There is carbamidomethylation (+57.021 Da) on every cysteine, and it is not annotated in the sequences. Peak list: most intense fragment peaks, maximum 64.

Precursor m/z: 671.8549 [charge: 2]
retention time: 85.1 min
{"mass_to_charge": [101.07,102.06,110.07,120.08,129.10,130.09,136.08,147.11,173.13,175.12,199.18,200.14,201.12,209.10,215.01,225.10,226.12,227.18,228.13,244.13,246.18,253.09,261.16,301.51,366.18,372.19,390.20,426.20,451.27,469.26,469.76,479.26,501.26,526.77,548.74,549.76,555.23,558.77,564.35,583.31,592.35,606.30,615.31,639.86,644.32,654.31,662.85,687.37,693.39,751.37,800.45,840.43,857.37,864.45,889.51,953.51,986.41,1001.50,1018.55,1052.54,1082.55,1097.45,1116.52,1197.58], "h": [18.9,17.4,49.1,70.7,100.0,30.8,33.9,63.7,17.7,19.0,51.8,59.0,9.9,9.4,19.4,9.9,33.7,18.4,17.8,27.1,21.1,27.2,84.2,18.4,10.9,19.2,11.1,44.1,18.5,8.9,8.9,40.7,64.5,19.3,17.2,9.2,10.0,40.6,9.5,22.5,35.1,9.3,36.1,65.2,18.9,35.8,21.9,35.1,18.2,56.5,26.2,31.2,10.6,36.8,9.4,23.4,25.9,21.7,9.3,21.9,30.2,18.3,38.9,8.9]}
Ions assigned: 147.11 -> y1 +K | 261.16 -> y2 +N | 390.20 -> y3 +E | 751.37 -> y6 +TM(ox)I | 864.45 -> y7 +L | 1001.50 -> y8 +H | 501.26 -> y8^2+ | 1116.52 -> y9 +D | 558.77 -> y9^2+ | 615.31 -> y10^2+ +L | 227.18 -> b2 +IL | 479.26 -> b4 +DH | 592.35 -> b5 +L | 693.39 -> b6 +T | 840.43 -> b7 +M(ox) | 953.51 -> b8 +I | 1082.55 -> b9 +E | 129.10 -> y1-H2O | 130.09 -> y1-NH3 | 244.13 -> y2-NH3 | 372.19 -> y3-H2O | 687.37 -> y6-CH4SO | 469.26 -> y8-CH4SO^2+ | 1052.54 -> y9-CH4SO | 526.77 -> y9-CH4SO^2+ | 549.76 -> y9-H2O^2+ | 583.31 -> y10-CH4SO^2+ | 606.30 -> y10-H2O^2+ | 889.51 -> b8-CH4SO | 199.18 -> a2 | 451.27 -> a4 | 564.35 -> a5 | 639.86 -> precursor-CH4SO^2+ | 662.85 -> precursor-H2O^2+ | 225.10 -> int. DH-CO | 253.09 -> int. DH | 366.18 -> int. LDH | 102.06 -> Imm-E | 110.07 -> Imm-H | 469.76 -> y8-CH4SO^2+ isotope
Best match: ILDHLTM(ox)IENK
Conf.: confident, 99%
Modifications: oxidation on M7
Theoretical neutral mass: 1341.6962 Da
Precursor mass error: -0.7 ppm
Intensity explained: 69%
Bond coverage: 10 of 10
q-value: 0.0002
Protein: Cytoskeleton associated protein 5 (CKAP5, A0A3Q2U985)
Protein's organism: Gallus gallus

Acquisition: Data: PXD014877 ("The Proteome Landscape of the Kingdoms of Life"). The sample: organism: Gallus gallus; fraction: high-pH fraction 7. Proteolytic enzyme: trypsin. These are HCD spectra acquired on Q Exactive.